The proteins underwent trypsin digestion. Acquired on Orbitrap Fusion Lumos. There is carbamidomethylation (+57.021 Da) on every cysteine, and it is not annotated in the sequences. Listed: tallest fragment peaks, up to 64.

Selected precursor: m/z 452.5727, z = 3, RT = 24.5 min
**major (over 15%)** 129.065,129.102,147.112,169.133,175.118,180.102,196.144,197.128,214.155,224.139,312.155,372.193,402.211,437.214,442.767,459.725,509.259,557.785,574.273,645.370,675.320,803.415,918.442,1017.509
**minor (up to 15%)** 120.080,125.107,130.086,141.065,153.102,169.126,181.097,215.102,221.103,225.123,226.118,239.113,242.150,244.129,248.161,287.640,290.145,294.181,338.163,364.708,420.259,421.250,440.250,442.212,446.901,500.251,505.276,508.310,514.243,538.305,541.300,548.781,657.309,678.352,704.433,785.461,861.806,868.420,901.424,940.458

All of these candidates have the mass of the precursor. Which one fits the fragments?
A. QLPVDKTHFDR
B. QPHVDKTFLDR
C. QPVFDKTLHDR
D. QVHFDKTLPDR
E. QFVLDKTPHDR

A, peptide QLPVDKTHFDR. Tally of matched b and y ions: 15 for A, 3 for B, 3 for C, 2 for D and 3 for E.

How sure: near certain, 99%
Explained peaks: int(PV) = 197.128, int(PV-CO) = 169.133, y7 = 918.442, a2 = 214.155, y5 = 675.320, y4 = 574.273, y9++ = 557.785, y1 = 175.118, y8++ = 509.259, y9+++ = 372.193, b2-H2O = 224.139, y3 = 437.214, y6 = 803.415, int(PVD) = 312.155, y8 = 1017.509, y7++ = 459.725, y6++ = 402.211, int(PVDK) = 440.250, int(DK) = 244.129, int(TH) = 239.113, y2 = 290.145, y4++ = 287.640, b2 = 242.150, y9-H2O++ = 548.781, y5++ = 338.163, b4-H2O = 420.259, y7-NH3 = 901.424, parent-NH3+++ = 446.901, b2-NH3 = 225.123, int(PVDKT) = 541.300, y5-H2O = 657.309, int(VD) = 215.102, y8-H2O++ = 500.251, parent++ = 678.352, int(TH-H2O) = 221.103, imm(F) = 120.080